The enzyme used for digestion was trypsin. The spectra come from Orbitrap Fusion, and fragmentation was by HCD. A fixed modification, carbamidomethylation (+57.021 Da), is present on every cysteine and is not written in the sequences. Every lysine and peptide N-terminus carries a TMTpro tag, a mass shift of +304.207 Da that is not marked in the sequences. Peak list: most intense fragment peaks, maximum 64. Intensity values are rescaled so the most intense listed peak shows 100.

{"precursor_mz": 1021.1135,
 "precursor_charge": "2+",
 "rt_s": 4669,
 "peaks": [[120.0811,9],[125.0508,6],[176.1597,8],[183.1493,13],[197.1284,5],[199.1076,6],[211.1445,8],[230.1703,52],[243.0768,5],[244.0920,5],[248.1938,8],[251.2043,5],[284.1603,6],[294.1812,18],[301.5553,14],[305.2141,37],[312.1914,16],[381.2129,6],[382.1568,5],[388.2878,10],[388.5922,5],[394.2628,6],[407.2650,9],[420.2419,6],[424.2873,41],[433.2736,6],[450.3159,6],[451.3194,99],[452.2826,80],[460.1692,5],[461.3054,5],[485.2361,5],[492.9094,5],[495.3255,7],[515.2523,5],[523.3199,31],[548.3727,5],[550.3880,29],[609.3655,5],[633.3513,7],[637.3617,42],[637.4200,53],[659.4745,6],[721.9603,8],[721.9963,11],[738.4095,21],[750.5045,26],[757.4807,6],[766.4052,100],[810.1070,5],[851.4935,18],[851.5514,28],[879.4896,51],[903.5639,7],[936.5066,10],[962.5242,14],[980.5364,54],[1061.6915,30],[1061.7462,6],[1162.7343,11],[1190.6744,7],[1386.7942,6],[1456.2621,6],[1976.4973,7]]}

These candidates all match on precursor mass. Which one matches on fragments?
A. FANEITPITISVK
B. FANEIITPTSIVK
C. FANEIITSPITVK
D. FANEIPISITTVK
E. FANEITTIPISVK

A. Totals of matched b and y ions: 14 for A, 11 for B, 8 for C, 8 for D and 12 for E.

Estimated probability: 99%
Fragment annotation: 451.3194 is y1, 550.3880 is y2, 637.4200 is y3, 750.5045 is y4, 851.5514 is y5, 1061.6915 is y7, 1162.7343 is y8, 452.2826 is b1, 523.3199 is b2, 637.3617 is b3, 766.4052 is b4, 879.4896 is b5, 980.5364 is b6, 1190.6744 is b8, 962.5242 is b6-H2O, 1386.7942 is b10-H2O, 424.2873 is a1, 495.3255 is a2, 609.3655 is a3, 738.4095 is a4, 851.4935 is a5, 183.1493 is internal-PI-CO, 199.1076 is internal-TP, 211.1445 is internal-PI, 244.0920 is internal-NE, 294.1812 is internal-ITP-H2O, 312.1914 is internal-ITP, 120.0811 is imm F, 305.2141 is cleaved tag